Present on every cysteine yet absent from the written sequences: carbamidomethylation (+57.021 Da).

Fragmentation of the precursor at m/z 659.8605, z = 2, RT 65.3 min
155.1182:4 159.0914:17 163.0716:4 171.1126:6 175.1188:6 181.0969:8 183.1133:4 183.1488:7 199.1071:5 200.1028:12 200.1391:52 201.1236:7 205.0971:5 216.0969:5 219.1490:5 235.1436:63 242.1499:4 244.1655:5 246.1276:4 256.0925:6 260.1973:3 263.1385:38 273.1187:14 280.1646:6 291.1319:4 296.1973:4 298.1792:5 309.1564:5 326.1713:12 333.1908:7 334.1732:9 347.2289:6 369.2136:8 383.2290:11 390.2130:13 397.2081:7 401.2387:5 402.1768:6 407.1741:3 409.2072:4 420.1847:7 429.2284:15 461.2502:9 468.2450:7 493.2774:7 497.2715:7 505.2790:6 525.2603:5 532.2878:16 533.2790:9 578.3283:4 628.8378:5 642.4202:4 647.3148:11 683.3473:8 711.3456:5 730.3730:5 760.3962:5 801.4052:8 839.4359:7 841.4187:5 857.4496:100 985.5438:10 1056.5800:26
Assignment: YVAKPIDAAGWK [high]
Mods: none
Precursor error: -1.3 ppm
Intensity explained: 66%
Bond coverage: 10 of 11
Protein match: Oxidoreductase, FAD-binding protein (SPOA0208, Q5LL21)
Residues the ladder does not order: W11-K12
Annotation:
* 333.1908 = y2
* 390.2130 = y3
* 461.2502 = y4
* 532.2878 = y5
* 647.3148 = y6
* 760.3962 = y7
* 857.4496 = y8
* 429.2284 = y8 2+
* 985.5438 = y9
* 493.2774 = y9 2+
* 1056.5800 = y10
* 578.3283 = y11 2+
* 263.1385 = b2
* 334.1732 = b3
* 839.4359 = y8-H2O
* 235.1436 = a2
* 171.1126 = int VA
* 200.1028 = int AAG
* 200.1391 = int AK
* 326.1713 = int PID
* 397.2081 = int PIDA
* 468.2450 = int PIDAA
* 159.0914 = immonium W

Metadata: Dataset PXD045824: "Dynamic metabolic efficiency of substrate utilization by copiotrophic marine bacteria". Species in the dataset: Alteromonas macleodii and Ruegeria pomeroyi DSS-3. Conditions of this sample: strain: DSS-3; material: cells; medium: acetate. The proteins had been digested by trypsin. Acquired on Orbitrap Fusion.